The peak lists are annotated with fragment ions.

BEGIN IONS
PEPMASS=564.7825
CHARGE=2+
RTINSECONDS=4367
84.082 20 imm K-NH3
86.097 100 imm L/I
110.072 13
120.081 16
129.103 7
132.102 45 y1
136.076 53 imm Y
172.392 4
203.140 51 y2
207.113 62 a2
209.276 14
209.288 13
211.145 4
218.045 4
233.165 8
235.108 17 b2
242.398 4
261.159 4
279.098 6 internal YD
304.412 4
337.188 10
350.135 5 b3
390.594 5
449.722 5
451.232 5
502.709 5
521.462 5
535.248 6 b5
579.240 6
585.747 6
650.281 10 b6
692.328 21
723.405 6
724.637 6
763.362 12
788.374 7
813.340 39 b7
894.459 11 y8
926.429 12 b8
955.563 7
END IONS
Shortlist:
1. AYDGKDYIAL	0.80
2. AYDGKDYLAL	0.20
I/L variants: identical fragment masses.
Neutral mass: 1127.550 Da

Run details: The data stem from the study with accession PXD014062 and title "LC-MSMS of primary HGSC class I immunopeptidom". Organism: Homo sapiens. Sample details: material: ovarian tumor tissue; clinical group: high-grade serous ovarian carcinoma; extract: MHC class I immunoprecipitated peptides (W6/32). No protease was added before measurement. Which instrument? Q Exactive HF.